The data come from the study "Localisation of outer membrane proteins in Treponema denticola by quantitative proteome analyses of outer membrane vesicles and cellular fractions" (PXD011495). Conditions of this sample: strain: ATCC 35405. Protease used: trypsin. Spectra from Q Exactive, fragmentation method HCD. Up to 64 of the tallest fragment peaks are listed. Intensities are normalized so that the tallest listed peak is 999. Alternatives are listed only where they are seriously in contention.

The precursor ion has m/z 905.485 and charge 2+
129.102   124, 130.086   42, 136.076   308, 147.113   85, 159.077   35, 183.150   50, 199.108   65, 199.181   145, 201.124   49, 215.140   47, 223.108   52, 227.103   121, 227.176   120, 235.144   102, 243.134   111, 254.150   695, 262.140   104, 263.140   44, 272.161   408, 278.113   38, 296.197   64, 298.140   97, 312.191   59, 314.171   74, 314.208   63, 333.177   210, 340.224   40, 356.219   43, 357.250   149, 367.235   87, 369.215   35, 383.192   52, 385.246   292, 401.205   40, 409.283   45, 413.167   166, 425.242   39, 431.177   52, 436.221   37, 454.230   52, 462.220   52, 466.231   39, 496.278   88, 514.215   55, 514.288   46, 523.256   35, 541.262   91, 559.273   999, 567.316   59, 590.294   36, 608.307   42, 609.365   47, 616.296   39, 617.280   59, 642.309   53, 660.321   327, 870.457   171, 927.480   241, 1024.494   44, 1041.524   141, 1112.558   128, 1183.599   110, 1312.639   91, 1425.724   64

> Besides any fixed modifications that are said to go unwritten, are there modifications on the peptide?
No, none to report.

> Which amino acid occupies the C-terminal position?
K, that is, lysine.

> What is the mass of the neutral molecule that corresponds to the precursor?
1808.955 Da = 2 × (m/z − 1.00728).

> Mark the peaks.
y1+ +K: 147.113
y2+ +D: 262.140
y3+ +A: 333.177
y4+ +E: 462.220
y5+ +P: 559.273
y6+ +T: 660.321
y8+ +PI: 870.457
y9+ +G: 927.480
y10+ +N: 1041.524
y11+ +A: 1112.558
y12+ +A: 1183.599
y13+ +E: 1312.639
y14+ +I: 1425.724
b2+ +AS: 159.077
b3+ +I: 272.161
b4+ +I: 385.246
y1-H2O+: 129.102
y1-NH3+: 130.086
y5-H2O+: 541.262
y6-H2O+: 642.309
y10-NH3+: 1024.494
b3-H2O+: 254.150
b4-H2O+: 367.235
b6-H2O+: 609.365
a4+: 357.250
internal-TP: 199.108
internal-II-CO: 199.181
internal-SI: 201.124
internal-IT: 215.140
internal-PE: 227.103
internal-II: 227.176
internal-IE: 243.134
internal-SII-H2O: 296.197
internal-PEA: 298.140
internal-PIT: 312.191
internal-IEA: 314.171
internal-SII: 314.208
internal-IIE: 356.219
internal-GPIT: 369.215
internal-PEAD: 413.167

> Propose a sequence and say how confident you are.
ASIIIEAANGPITPEADK
Estimated confidence: 0.99

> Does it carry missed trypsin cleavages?
No, none.

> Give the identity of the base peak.
m/z: 559.273 | Ion: y5+ | Description: the last 5 residues (PEADK), charge 1+